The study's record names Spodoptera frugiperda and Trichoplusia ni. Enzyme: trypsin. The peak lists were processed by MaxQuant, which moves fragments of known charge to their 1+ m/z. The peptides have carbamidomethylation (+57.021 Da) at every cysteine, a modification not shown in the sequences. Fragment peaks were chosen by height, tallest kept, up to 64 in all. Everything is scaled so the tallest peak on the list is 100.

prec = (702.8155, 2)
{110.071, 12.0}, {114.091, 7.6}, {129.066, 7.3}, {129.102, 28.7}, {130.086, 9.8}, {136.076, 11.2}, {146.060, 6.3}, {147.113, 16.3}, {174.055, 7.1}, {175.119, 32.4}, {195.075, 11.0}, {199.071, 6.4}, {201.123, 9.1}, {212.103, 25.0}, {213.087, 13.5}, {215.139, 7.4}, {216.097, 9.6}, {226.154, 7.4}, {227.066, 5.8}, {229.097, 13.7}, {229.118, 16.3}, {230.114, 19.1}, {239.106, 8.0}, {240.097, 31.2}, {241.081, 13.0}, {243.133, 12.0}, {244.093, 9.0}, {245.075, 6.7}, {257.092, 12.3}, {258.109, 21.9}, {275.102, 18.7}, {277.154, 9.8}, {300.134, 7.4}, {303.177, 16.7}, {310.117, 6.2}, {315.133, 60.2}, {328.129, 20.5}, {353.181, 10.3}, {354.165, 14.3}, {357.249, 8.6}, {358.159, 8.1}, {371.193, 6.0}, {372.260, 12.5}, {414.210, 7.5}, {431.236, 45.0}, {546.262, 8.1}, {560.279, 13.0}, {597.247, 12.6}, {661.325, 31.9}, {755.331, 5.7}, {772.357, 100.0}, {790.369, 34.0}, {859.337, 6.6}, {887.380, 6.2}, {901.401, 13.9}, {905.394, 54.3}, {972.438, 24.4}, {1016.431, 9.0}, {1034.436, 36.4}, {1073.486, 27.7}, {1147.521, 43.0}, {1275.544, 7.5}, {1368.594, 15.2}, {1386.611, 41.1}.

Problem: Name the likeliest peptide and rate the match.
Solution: QELEDETEQGAR
ID confidence: secure

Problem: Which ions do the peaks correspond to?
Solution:
175.119 y(1)+
303.177 y(3)+
431.236 y(4)+
560.279 y(5)+
661.325 y(6)+
790.369 y(7)+
905.394 y(8)+
1034.436 y(9)+
1147.521 y(10)+
258.109 b(2)+
371.193 b(3)+
414.210 y(4)-NH3+
772.357 y(7)-H2O+
887.380 y(8)-H2O+
1016.431 y(9)-H2O+
240.097 b(2)-H2O+
241.081 b(2)-NH3+
353.181 b(3)-H2O+
354.165 b(3)-NH3+
597.247 b(5)-H2O+
230.114 a(2)+
129.066 internal GA
215.139 internal EL-CO
227.066 internal ED-H2O
243.133 internal EL
245.075 internal ED
358.159 internal LED

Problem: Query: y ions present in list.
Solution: y1, y3, y4, y5, y6, y7, y8, y9 and y10.

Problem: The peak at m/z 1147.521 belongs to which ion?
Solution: That's y(10)+ at m/z 1147.521, in other words the last 10 residues (LEDETEQGAR), charge 1+.

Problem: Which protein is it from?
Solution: RNA helicase (LOC118277106, A0A9R0EQ90, Spodoptera frugiperda), residues 142 to 153.

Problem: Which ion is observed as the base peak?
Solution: The signal at m/z 772.357 is annotated y(7)-H2O+: the last 7 residues (ETEQGAR), charge 1+ after loss of water.